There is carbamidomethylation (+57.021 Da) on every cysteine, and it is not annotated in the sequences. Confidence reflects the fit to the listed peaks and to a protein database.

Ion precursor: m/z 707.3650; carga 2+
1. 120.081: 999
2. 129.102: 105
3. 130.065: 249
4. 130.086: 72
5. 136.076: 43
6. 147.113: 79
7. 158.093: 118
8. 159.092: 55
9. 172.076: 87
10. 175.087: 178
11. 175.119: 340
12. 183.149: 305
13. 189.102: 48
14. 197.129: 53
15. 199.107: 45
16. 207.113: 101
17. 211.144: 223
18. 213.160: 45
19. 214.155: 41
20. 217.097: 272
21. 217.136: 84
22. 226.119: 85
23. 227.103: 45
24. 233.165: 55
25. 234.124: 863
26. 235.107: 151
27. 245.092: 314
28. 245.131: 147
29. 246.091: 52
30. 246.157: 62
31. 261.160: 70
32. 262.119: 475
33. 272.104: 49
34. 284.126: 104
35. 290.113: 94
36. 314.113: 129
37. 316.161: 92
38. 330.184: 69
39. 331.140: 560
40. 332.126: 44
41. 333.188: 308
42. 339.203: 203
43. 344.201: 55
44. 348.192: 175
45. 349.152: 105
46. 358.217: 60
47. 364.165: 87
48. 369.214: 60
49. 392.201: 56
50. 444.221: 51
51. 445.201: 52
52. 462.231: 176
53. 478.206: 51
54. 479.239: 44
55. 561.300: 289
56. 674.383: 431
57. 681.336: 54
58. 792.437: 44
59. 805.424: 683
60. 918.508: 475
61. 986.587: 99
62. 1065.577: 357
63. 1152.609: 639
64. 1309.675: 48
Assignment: NFSFLMLVESAR, 0.99
Modified residues: none
Elemental formula: C64H100N16O18S
Calculated mass: 1412.7122 Da
Error: +2.3 ppm
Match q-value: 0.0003
Species: Treponema denticola
Observed mass: 1412.715 Da
Order not shown by the fragments: N1-F2
Interpreted peaks:
175.119: y1
246.157: y2
333.188: y3
462.231: y4
561.300: y5
674.383: y6
805.424: y7
918.508: y8
1065.577: y9
1152.609: y10
262.119: b2
349.152: b3
158.093: y1-NH3
316.161: y3-NH3
444.221: y4-H2O
445.201: y4-NH3
245.092: b2-NH3
331.140: b3-H2O
332.126: b3-NH3
478.206: b4-H2O
234.124: a2
207.113: internal-FS-CO
213.160: internal-LV
217.097: internal-FS-H2O
217.136: internal-LM-CO
233.165: internal-FL-CO
235.107: internal-FS
245.131: internal-LM
261.160: internal-FL
330.184: internal-SFL-H2O
344.201: internal-MLV
348.192: internal-SFL
358.217: internal-LML
392.201: internal-FLM
120.081: immonium F

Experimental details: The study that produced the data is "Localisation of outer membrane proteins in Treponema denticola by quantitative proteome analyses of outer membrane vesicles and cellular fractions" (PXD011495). This sample is of Treponema denticola ATCC 35405 origin. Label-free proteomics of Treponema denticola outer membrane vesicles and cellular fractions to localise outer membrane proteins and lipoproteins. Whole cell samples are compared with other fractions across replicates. Sample conditions: strain: ATCC 35405. Proteolysis was carried out with trypsin. Precursors were fragmented using HCD; instrument: Q Exactive.